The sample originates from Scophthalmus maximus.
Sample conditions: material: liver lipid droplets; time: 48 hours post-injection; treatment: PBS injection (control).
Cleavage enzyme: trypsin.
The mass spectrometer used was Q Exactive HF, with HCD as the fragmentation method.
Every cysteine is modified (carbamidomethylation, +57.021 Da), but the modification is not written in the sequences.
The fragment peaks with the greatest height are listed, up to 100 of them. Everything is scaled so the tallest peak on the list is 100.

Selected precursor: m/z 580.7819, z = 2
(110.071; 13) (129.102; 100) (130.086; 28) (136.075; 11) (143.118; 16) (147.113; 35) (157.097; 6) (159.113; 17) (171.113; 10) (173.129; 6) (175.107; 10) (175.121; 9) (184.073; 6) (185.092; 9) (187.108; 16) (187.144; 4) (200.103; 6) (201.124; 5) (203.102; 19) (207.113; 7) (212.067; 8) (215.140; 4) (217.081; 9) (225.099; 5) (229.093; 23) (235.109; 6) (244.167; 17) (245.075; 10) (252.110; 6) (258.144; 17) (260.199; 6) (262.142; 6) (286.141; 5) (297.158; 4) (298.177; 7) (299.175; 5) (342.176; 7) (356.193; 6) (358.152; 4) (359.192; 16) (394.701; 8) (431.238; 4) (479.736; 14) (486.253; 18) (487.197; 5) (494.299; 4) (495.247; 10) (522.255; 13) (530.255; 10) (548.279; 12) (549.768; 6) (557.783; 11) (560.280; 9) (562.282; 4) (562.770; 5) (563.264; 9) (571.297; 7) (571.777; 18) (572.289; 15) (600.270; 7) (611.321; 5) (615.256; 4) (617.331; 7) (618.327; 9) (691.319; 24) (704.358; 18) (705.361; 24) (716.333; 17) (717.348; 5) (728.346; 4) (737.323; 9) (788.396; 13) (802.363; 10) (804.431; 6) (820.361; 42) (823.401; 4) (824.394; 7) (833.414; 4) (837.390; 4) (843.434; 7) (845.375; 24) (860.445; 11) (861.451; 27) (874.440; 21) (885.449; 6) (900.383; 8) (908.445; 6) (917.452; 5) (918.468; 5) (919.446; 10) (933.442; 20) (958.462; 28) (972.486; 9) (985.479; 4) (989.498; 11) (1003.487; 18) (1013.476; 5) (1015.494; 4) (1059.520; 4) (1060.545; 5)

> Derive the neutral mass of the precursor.
Evaluating 2 × (m/z − 1.00728) gives 1159.549 Da.

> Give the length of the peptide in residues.
Number of residues: 10.

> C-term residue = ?
It is lysine (K).

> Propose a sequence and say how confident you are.
TTLEGHYPDK
P(correct): 99%

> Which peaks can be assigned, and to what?
mz,ion
129.102,y1-H2O+
147.113,y1+
130.086,y1-NH3+
958.462,y8+
845.375,y7+
203.102,b2+
571.777,parent-H2O++
716.333,y6+
359.192,y3+
479.736,y8++
522.255,y4+
110.071,immonium H
136.075,immonium Y
802.363,b7+
175.107,a2+
530.255,y9++
185.092,b2-H2O+
298.177,b3-H2O+
262.142,y2+
358.152,int(GHY)
1059.520,y9+

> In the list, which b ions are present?
b2 and b7.

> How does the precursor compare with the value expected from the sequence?
Using the theoretical m/z of 580.7828, one obtains an error of -1.5 ppm.

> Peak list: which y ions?
y1, y2, y3, y4, y6, y7, y8 and y9.